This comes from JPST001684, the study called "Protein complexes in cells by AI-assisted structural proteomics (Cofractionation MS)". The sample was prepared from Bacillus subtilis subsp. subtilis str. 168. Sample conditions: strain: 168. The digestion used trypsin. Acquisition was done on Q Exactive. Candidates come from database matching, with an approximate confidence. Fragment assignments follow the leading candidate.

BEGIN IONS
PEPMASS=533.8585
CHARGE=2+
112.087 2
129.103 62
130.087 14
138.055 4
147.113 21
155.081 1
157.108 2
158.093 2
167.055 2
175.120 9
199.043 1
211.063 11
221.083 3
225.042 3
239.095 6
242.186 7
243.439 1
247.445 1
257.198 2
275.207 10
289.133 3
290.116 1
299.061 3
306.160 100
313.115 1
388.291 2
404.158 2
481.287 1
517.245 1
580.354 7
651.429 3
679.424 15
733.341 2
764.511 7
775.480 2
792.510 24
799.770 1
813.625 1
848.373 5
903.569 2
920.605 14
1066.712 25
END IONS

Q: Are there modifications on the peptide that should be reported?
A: No reportable modification.

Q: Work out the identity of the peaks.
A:
129.103: y1-H2O
1066.712: parent
792.510: b7
147.113: y1
679.424: b6
920.605: b8
130.087: y1-NH3
275.207: y2
764.511: a7
580.354: b5
651.429: a6
257.198: y2-H2O
903.569: b8-NH3
388.291: y3
112.087: imm R-NH3
775.480: b7-NH3
481.287: b4

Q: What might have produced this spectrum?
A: RPVQVVLKK
Confidence: almost certain, 99%

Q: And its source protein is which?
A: Surfactin synthase subunit 3 (srfAC, Q08787), residues 77 to 85.

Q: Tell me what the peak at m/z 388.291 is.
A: The signal at m/z 388.291 corresponds to y3, namely the last 3 residues (LKK), charge 1+.